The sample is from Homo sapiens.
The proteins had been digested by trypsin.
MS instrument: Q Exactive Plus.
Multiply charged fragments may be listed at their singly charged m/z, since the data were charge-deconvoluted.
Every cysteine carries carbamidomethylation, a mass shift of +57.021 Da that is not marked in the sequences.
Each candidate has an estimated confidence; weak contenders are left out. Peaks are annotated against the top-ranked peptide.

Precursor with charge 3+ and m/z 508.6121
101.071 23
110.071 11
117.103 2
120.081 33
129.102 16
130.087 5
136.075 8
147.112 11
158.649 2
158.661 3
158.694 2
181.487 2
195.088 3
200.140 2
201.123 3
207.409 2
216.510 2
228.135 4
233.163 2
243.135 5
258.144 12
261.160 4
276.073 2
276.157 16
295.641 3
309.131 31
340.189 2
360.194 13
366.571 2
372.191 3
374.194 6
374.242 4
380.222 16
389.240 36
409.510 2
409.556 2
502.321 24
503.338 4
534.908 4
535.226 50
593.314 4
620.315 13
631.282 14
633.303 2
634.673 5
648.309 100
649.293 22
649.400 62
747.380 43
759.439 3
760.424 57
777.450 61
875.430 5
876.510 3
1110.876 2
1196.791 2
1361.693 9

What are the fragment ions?
101.071 Imm-Q; 110.071 Imm-H; 120.081 Imm-F; 129.102 y1-H2O; 130.087 y1-NH3; 147.112 y1; 195.088 int(GH); 200.140 int(VQ-CO); 228.135 int(VQ); 233.163 int(FL-CO); 243.135 int(EI); 258.144 y2-H2O; 261.160 int(FL); 276.157 y2; 309.131 b3; 340.189 int(PEI); 374.194 b7²⁺; 374.242 int(FLL); 380.222 y6-H2O²⁺; 389.240 y3; 502.321 y4; 535.226 b5; 620.315 a6; 631.282 b6-NH3; 648.309 b6; 649.400 y5; 747.380 b7; 759.439 y6-H2O; 760.424 y6-NH3; 777.450 y6; 875.430 b8; 876.510 y7

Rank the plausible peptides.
{"NGHPEIVQFLLEK": "99%"}

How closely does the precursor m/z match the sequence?
Referenced to the computed m/z of 508.6121, the error is +0.1 ppm.